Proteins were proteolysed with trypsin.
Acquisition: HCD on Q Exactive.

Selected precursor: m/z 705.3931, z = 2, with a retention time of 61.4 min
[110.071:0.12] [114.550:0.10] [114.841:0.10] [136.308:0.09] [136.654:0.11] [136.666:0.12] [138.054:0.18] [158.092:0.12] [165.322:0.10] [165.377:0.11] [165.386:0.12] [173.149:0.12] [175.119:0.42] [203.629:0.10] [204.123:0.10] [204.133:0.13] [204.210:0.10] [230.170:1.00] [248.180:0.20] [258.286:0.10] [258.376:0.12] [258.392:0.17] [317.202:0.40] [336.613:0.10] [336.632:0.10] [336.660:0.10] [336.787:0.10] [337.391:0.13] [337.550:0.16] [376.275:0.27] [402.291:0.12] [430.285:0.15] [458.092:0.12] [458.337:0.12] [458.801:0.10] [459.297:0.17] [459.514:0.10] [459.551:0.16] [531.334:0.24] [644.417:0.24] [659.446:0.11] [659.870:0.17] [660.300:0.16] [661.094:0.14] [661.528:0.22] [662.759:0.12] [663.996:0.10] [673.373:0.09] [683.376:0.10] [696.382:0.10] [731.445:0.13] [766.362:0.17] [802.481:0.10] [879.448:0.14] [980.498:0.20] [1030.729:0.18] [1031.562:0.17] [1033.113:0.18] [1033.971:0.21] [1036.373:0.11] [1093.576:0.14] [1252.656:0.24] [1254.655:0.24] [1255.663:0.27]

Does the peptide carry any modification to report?
Yes. What should be reported: a TMT 6/10/11-plex tag on the N-terminus.

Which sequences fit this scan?
(+229.16)-SLTISASGSTTR
Assignment confidence: near certain, 99%

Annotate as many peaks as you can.
158.092 y1-NH3; 175.119 y1; 230.170 cleaved tag; 317.202 b1; 402.291 a2; 430.285 b2; 531.334 b3; 644.417 b4; 696.382 prec-H2O²⁺; 731.445 b5; 766.362 y8; 802.481 b6; 879.448 y9; 980.498 y10; 1093.576 y11

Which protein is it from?
DmX-like protein 1 (Dmxl1, Q6PNC0), residues 1371 to 1382.